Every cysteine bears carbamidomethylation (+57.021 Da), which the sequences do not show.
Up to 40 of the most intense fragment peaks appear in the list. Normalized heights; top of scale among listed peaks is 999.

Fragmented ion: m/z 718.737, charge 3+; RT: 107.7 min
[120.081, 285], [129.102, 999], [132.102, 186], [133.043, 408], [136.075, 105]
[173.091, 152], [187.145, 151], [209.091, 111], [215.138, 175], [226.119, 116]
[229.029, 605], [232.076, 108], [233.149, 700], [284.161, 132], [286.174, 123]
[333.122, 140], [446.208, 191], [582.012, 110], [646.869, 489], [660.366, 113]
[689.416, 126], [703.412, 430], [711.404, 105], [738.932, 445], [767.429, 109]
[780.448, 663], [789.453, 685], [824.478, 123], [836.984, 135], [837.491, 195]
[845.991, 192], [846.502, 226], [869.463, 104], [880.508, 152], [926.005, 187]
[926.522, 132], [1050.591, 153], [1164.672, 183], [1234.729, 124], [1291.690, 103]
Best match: KNPILERLAEQIATLCATL
Estimated probability: 99%
Chemical formula: C94H164N26O29S | Calculated mass: 2153.1878 Da | Backbone bonds with an ion: 9 of 18 | From protein: Syntaxin-binding protein 1 (STXBP1, P61764) | Residues the ladder does not order: K1-E10
Marked peaks: y1 (132.102) | immonium C(cam) (133.043) | internal AT (173.091) | y2-H2O (215.138) | b2-NH3 (226.119) | internal CA (232.076) | y2 (233.149) | y3-H2O (286.174) | internal CAT (333.122) | y4-H2O (446.208) | b11++ (646.869) | b12++ (703.412) | b13++ (738.932) | b14-H2O++ (780.448) | b14++ (789.453) | b15-H2O++ (836.984) | b15-H2O++ isotope (837.491) | b15++ (845.991) | b16++ (926.005) | b10 (1164.672)

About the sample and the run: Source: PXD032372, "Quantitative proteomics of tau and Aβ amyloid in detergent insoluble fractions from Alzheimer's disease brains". Organism(s): Homo sapiens. Recorded for this sample: material: frontal cortex; clinical group: Alzheimer's disease. Digest: Lys-N. MS instrument: Orbitrap Eclipse | fragmentation: HCD.